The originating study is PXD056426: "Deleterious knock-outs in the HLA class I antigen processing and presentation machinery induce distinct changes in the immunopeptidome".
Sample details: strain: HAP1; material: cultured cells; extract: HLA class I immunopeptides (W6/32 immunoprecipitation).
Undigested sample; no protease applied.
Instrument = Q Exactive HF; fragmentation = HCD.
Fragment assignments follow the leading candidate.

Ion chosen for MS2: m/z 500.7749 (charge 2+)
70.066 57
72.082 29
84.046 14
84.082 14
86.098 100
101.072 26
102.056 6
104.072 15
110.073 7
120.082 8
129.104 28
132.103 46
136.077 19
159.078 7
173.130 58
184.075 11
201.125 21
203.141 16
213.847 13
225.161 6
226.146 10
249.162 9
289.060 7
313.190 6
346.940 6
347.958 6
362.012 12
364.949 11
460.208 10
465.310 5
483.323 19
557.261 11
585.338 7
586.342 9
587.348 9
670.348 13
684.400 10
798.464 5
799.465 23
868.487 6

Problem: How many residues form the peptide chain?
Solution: Residues: 9.

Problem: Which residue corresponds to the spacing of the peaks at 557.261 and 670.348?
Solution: The spacing comes out at 113.087. That corresponds to leucine or isoleucine (L/I), residue mass 113.084.

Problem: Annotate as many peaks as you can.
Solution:
y1+	132.103
y2+	203.141
b4+	460.208
b5+	557.261
b6+	670.348
y3-H2O+	313.190
P immonium	70.066
E-H2O immonium	84.046
K-NH3 immonium	84.082
L/I immonium	86.098
Q immonium	101.072
E immonium	102.056

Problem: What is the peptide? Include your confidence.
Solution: KESDPIQAL (99%)

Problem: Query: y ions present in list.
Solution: y1 and y2.